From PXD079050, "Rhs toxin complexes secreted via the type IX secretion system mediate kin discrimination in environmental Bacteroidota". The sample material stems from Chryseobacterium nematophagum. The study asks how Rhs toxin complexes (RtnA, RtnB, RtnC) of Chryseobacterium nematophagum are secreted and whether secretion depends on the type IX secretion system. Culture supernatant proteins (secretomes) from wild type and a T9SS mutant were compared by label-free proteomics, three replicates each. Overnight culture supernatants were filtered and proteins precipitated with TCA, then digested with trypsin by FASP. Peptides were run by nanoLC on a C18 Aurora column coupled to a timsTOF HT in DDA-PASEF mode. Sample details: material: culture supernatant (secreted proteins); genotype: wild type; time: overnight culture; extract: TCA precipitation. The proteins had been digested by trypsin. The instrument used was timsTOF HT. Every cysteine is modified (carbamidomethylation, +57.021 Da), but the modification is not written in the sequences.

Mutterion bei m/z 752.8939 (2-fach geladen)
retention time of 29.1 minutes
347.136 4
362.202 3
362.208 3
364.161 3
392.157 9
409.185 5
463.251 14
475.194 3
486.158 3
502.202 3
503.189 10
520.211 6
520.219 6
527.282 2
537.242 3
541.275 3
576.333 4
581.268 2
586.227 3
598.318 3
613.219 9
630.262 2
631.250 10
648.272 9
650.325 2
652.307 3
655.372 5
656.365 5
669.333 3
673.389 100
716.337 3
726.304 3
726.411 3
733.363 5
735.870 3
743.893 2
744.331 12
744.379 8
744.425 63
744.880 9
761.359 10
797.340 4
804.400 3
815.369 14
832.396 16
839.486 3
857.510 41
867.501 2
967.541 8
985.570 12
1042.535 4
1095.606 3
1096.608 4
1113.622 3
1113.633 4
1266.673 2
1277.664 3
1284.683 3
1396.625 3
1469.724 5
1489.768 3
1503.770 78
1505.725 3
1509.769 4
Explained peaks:
- y3 +NTK, 362.202
- y4 +T, 463.251
- y5 +I, 576.333
- y6 +P, 673.389
- y7 +A, 744.425
- y8 +L, 857.510
- y9 +Q, 985.570
- y10 +Q, 1113.622
- y12 +GN, 1284.683
- b4, 392.157
- b5 +Q, 520.211
- b6 +Q, 648.272
- b7 +L, 761.359
- b8 +A, 832.396
- b10 +PI, 1042.535
- y6-H2O, 655.372
- y6-NH3, 656.365
- y7-H2O, 726.411
- y8-H2O, 839.486
- y10-H2O, 1095.606
- y10-NH3, 1096.608
- y12-H2O, 1266.673
- b5-H2O, 502.202
- b5-NH3, 503.189
- b6-H2O, 630.262
- b6-NH3, 631.250
- b7-NH3, 744.331
- b8-NH3, 815.369
- a4, 364.161
- a7, 733.363
- a8, 804.400
- parent-H2O 2+, 743.893
- parent-NH3 2+, 744.379
- internal PITNT, 527.282
- parent-NH3 2+ isotope, 744.880
Best hit: YGGNQQLAPITNTK
Reliability: 99%
Formula: C65H105N19O22
Theoretical neutral mass: 1503.7682 Da
Protein: LysM peptidoglycan-binding domain-containing protein (D1632_03620, A0A3M7LFW1)
Position in protein: 128-141
Protein's organism: Chryseobacterium nematophagum
Observed mass: 1503.773 Da
Residues the ladder does not order: Y1-G2, G3-N4, N12-K14